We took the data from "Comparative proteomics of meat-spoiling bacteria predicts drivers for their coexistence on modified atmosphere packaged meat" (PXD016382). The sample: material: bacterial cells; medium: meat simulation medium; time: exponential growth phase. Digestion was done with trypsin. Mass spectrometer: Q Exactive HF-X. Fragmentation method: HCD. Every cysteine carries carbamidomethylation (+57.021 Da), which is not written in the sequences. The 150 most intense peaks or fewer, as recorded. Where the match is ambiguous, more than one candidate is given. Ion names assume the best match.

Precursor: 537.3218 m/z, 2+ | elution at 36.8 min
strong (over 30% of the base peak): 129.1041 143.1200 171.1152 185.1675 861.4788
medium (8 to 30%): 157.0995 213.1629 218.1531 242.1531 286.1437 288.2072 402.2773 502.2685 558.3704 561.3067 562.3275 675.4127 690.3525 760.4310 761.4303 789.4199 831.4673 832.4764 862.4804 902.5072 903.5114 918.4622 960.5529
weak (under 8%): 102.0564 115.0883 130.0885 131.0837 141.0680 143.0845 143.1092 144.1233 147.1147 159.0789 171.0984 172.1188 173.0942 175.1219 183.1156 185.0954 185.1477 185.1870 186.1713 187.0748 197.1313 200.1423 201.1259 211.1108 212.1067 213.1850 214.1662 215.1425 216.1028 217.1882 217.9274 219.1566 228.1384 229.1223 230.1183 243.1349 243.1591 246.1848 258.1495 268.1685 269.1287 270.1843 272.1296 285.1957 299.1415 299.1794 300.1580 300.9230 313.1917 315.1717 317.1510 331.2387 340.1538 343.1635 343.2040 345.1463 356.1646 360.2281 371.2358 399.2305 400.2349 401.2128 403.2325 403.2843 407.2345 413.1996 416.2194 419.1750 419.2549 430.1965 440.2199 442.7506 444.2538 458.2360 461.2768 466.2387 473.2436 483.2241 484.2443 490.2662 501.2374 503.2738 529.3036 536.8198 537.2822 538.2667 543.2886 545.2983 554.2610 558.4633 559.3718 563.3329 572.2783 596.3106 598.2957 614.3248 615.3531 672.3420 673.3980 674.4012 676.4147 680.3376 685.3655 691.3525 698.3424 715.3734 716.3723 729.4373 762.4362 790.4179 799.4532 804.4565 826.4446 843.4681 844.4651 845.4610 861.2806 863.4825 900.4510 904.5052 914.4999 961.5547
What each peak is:
147.1147	y1 +K
246.1848	y2 +V
360.2281	y3 +N
461.2768	y4 +T
562.3275	y5 +T
675.4127	y6 +I
804.4565	y7 +E
861.4788	y8 +G
960.5529	y9 +V
213.1629	b2 +IV
270.1843	b3 +G
399.2305	b4 +E
129.1041	y1-18
130.0885	y1-17
343.2040	y3-17
444.2538	y4-17
545.2983	y5-17
843.4681	y8-18
185.1675	a2
371.2358	a4
286.1437	int VGE
299.1415	int TTN-18
300.1580	int GEI
315.1717	int TNV
317.1510	int TTN
416.2194	int TTNV
102.0564	imm. E
186.1713	a2 isotope
214.1662	b2 isotope
400.2349	b4 isotope
563.3329	y5 isotope
676.4147	y6 isotope
844.4651	y8-18 isotope
845.4610	y8-18 2nd isotope
862.4804	y8 isotope
863.4825	y8 2nd isotope
961.5547	y9 isotope
Candidate: IVGEITTNVK - confident
Modified residues: none
Chemical formula: C47H84N12O16
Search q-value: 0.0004
Order taken from the database: none
Probable co-eluting peptide: GIAASDGVAIAK [z=2] - b2 171.1152, y2 218.1531, b3 242.1531, b4 313.1917, y3 331.2387, y4 402.2773, y6 558.3704, b7 572.2783, y7 673.3980, y8 760.4310, y9 831.4673, y10 902.5072